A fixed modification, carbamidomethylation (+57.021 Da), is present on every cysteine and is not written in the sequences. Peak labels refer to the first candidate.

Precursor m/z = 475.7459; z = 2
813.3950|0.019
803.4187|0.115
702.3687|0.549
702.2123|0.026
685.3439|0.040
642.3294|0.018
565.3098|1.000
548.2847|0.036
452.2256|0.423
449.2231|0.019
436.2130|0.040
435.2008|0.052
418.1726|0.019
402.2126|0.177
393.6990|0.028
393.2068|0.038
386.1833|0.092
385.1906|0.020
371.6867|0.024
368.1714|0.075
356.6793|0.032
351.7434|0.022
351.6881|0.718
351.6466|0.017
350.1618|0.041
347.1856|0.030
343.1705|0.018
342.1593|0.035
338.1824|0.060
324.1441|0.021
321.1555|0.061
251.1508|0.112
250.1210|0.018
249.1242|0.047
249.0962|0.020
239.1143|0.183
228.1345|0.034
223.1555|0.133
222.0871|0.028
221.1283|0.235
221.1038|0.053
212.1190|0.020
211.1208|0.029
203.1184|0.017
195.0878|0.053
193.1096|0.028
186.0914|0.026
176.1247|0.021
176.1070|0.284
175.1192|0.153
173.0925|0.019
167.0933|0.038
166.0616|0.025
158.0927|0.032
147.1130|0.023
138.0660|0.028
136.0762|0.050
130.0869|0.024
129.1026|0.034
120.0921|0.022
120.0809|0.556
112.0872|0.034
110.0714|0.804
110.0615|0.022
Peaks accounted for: y1+ +R (175.1192), y2+ +Y (338.1824), y3+ +N (452.2256), y4+ +L (565.3098), y5+ +H (702.3687), y5++ (351.6881), y6+ +T (803.4187), y6++ (402.2126), b2+ +FT (249.1242), b3+ +H (386.1833), y1-NH3+ (158.0927), y2-NH3+ (321.1555), y3-NH3+ (435.2008), y4-NH3+ (548.2847), y5-NH3+ (685.3439), y6-H2O++ (393.2068), y6-NH3++ (393.6990), b3-H2O+ (368.1714), a2+ (221.1283), TH-CO internal (211.1208), TH-H2O internal (221.1038), HL-CO internal (223.1555), LN internal (228.1345), TH internal (239.1143), HL internal (251.1508), imm(H) (110.0714), imm(R-NH3) (112.0872), imm(F) (120.0809), imm(Y) (136.0762), y1+ isotope (176.1247)
Call: FTHLNYR
Certainty: secure, 99%
Competing matches: -
Modified residues: none; Share of listed intensity explained: 84%; Bonds covered: 6 of 6; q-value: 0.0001; Order taken from the database: none

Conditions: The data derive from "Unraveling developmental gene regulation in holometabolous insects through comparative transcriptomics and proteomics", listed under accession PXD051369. Sample source (organism): Bombyx mori. Recorded for this sample: material: whole animal; time: egg, freshly laid (white); stage: egg. Cleaved with trypsin. The instrument was Orbitrap Exploris 480, and the fragmentation method was HCD.